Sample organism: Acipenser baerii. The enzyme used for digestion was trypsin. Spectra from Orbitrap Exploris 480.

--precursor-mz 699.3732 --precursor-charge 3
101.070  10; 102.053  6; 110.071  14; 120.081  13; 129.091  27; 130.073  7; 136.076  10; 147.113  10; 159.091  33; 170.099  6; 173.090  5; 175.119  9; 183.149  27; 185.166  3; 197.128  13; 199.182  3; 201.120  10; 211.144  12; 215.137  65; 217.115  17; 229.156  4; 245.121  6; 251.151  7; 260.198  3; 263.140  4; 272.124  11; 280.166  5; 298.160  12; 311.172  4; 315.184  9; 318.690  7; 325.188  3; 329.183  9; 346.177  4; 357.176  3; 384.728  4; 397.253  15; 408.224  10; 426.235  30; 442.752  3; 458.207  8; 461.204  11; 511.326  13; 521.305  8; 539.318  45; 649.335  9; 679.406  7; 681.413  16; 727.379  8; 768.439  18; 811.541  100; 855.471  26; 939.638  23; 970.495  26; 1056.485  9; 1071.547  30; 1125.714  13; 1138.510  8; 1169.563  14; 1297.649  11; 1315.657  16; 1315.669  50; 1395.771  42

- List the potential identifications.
  EIPLSQLPFTDSSGNIHIK
Certainty: 0.99
Other candidates: none close

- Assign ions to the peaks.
  215.137,a2
1315.669,y12
539.318,int PLSQL
1071.547,y10
426.235,int PLSQ
970.495,y9
855.471,y8
768.439,y7
681.413,y6
397.253,y3
110.071,H immonium
120.081,F immonium
1297.649,y12-H2O
461.204,int PFTD
101.070,Q immonium
147.113,y1
329.183,int LSQ
649.335,y12-H2O^2+
346.177,int PFT
311.172,int LSQ-H2O
260.198,y2

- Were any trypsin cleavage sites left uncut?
  There are none.

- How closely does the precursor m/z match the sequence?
  Referenced to the computed m/z of 699.3723, the error is +1.3 ppm.